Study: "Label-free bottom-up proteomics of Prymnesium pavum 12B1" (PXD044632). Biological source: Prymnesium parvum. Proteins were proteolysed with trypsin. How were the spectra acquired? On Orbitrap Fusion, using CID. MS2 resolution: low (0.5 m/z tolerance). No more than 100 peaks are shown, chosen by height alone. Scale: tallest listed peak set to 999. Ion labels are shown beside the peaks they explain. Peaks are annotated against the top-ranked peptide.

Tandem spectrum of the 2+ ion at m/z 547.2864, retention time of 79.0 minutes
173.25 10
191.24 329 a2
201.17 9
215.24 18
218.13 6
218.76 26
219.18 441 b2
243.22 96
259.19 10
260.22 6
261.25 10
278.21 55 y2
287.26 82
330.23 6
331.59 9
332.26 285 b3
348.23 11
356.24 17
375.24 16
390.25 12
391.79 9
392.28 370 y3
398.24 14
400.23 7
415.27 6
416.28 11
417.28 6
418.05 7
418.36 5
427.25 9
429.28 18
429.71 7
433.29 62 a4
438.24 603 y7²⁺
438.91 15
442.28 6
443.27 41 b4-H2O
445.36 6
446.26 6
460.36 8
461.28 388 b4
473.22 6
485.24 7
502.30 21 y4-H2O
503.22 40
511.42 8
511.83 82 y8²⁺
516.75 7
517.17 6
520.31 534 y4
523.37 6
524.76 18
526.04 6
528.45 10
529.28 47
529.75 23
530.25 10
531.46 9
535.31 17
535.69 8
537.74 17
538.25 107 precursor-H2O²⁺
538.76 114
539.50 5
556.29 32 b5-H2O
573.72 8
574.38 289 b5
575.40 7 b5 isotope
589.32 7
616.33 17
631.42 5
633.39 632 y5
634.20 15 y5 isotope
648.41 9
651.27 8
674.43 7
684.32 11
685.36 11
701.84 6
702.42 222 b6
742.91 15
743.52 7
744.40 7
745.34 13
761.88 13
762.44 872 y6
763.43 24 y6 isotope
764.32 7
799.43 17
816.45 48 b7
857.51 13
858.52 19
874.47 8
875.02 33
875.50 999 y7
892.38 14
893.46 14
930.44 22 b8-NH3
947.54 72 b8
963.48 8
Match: AFLEIQNMK (confidence 0.99)
Molecular formula: C49H80N12O14S
Mass error: -5.0 ppm
Species: Prymnesium parvum
Residues whose order the peaks leave open: none